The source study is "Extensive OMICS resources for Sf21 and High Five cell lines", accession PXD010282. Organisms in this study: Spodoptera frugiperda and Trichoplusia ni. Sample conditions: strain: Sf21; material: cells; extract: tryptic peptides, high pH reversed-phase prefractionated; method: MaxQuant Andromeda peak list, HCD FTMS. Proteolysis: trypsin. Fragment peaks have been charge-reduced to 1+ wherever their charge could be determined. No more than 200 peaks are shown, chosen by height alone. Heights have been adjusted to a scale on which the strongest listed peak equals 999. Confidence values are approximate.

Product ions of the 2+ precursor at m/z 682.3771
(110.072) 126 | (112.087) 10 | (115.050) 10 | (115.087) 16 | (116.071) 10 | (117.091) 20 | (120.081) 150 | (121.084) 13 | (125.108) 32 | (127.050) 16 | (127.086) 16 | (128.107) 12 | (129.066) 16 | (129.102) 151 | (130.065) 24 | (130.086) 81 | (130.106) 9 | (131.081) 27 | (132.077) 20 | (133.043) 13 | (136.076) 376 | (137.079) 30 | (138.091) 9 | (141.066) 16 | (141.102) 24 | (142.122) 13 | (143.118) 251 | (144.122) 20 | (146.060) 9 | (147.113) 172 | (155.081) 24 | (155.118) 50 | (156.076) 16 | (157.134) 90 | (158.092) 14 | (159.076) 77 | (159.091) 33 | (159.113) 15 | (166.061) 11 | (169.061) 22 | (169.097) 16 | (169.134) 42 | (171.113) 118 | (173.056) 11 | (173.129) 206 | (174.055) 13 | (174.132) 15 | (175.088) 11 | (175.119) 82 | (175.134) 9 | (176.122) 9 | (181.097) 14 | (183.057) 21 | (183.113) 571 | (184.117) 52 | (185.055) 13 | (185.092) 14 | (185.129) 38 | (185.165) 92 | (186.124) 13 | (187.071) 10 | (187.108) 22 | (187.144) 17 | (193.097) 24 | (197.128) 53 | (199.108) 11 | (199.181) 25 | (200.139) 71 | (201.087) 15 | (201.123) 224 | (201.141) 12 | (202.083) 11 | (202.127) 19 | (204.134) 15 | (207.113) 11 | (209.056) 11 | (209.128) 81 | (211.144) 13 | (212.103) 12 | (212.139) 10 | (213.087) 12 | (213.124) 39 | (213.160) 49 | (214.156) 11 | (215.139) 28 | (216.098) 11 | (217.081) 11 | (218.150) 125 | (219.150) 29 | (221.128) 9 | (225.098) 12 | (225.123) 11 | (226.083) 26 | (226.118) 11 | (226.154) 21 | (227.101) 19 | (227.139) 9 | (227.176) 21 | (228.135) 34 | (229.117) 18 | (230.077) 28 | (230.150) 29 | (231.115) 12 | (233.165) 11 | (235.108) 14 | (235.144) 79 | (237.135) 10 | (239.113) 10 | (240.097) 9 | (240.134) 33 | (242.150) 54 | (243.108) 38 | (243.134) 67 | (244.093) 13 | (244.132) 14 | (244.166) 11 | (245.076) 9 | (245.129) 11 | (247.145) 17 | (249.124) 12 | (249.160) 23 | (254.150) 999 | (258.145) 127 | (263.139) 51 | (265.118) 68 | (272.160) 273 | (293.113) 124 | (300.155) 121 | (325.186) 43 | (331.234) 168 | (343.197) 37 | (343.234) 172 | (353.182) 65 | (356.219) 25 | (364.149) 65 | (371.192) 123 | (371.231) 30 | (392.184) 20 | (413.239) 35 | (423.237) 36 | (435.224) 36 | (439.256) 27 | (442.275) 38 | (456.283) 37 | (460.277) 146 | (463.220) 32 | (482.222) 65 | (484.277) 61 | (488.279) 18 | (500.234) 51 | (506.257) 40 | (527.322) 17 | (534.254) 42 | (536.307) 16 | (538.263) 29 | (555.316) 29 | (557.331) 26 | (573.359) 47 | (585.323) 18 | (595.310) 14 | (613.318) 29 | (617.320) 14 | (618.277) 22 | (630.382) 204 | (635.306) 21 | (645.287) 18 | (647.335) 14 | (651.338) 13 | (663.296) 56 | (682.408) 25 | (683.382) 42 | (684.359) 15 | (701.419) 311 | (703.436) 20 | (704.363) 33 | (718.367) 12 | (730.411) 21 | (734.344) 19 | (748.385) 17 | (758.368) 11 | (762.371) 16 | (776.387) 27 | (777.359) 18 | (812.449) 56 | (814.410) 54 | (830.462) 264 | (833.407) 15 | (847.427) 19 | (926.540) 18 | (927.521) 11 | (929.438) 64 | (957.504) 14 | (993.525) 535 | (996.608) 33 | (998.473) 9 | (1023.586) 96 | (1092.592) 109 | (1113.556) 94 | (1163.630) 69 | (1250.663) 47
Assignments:
- 147.113: y1
- 218.150: y2
- 331.234: y3
- 460.277: y4
- 573.359: y5
- 630.382: y6
- 701.419: y7
- 830.462: y8
- 993.525: y9
- 1092.592: y10
- 1163.630: y11
- 1250.663: y12
- 201.123: b2
- 272.160: b3
- 371.231: b4
- 129.102: y1-H2O
- 130.086: y1-NH3
- 200.139: y2-H2O
- 812.449: y8-H2O
- 617.320: y12-NH3^2
- 183.113: b2-H2O
- 254.150: b3-H2O
- 173.129: a2
- 244.166: a3
- 343.234: a4
- 129.066: internal AG
- 131.081: internal SA-CO
- 141.066: internal SA-H2O
- 143.118: internal AV-CO
- 157.134: internal LA-CO
- 159.076: internal SA
- 171.113: internal AV
- 185.129: internal LA
- 201.087: internal EA
- 215.139: internal LE-CO
- 225.123: internal LE-H2O
- 235.144: internal VY-CO
- 240.134: internal SAV-H2O
- 242.150: internal AGL
- 243.134: internal LE
- 258.145: internal SAV
- 263.139: internal VY
- 265.118: internal YE-CO
- 293.113: internal YE
- 300.155: internal GLE
- 356.219: internal LEL
- 364.149: internal YEA
- 371.192: internal EAGL
- 392.184: internal VYE
- 413.239: internal GLEL
- 463.220: internal AVYE
- 136.076: imm. Y
- 130.106: y1-H2O isotope
- 137.079: imm. Y isotope
- 144.122: internal AV-CO isotope
- 174.132: a2 isotope
- 184.117: b2-H2O isotope
- 201.141: y2-H2O isotope
- 202.127: b2 isotope
Proposed sequence: LSAVYEAGLELAK
Probability: 99%
Chemical formula: C62H102N14O20
Theoretical neutral mass: 1362.7395 Da
Error: +0.1 ppm
Intensity explained: 67%
Bonds covered: 12 of 12
Stretches of unproven order: none